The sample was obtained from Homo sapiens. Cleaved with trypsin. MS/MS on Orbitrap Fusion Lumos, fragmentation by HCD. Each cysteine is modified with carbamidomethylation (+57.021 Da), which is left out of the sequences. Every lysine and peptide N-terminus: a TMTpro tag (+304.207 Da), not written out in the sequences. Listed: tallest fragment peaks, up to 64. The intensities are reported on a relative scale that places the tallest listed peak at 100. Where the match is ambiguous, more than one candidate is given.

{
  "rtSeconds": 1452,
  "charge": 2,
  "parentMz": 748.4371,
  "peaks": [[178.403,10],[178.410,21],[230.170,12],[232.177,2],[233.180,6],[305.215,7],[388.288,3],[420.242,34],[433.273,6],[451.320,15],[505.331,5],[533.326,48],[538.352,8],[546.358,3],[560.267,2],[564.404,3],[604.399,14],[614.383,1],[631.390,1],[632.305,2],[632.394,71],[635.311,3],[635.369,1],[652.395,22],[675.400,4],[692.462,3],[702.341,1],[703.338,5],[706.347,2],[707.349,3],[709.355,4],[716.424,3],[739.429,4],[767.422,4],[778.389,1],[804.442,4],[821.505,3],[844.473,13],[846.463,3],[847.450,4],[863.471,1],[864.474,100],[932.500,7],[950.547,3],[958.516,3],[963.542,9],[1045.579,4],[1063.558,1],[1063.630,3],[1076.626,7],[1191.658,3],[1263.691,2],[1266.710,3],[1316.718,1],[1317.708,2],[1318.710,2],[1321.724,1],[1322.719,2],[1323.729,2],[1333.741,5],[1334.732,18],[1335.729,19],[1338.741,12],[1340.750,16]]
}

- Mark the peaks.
  451.320: y1 | 538.352: y2 | 652.395: y3 | 767.422: y4 | 864.474: y5 | 963.542: y6 | 1076.626: y7 | 420.242: b1 | 533.326: b2 | 632.394: b3 | 844.473: b5 | 958.516: b6 | 635.369: y3-NH3 | 846.463: y5-H2O | 847.450: y5-NH3 | 614.383: b3-H2O | 505.331: a2 | 604.399: a3 | 739.429: p-H2O 2+ | 305.215: tag ion

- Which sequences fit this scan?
  DLVPDNSK
Est. probability: 99%